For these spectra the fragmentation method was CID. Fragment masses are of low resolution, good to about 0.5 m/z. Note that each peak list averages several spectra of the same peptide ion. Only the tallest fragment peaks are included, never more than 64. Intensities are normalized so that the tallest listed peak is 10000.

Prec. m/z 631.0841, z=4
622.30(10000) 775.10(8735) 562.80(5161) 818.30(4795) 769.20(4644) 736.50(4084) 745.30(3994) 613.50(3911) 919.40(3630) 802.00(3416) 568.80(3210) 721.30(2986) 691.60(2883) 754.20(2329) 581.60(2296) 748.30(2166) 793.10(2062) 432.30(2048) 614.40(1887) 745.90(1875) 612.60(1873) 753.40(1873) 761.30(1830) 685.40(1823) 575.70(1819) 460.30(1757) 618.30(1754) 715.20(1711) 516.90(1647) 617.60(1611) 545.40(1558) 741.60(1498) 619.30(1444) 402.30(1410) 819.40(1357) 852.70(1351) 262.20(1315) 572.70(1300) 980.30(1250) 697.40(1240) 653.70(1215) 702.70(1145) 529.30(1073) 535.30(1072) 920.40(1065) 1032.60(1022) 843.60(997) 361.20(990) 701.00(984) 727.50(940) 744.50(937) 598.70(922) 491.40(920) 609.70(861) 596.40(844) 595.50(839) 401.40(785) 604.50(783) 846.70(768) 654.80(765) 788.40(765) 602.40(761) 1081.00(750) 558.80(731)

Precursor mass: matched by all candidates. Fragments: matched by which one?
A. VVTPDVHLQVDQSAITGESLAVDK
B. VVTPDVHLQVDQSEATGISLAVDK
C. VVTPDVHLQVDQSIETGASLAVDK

Best fit: A

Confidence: 0.99
Peak labels:
- y22 3+, 775.10
- y8, 818.30
- b14-H2O 2+, 736.50
- b14 2+, 745.30
- y9, 919.40
- b15 2+, 802.00
- b7, 748.30
- y4, 432.30
- y7, 761.30
- y9 2+, 460.30
- y10 2+, 516.90
- y21 3+, 741.60
- y8 iso1, 819.40
- b16 2+, 852.70
- y2, 262.20
- y9 iso1, 920.40
- y10, 1032.60
- y3, 361.20
- b11 2+, 602.40
- b21 2+, 1081.00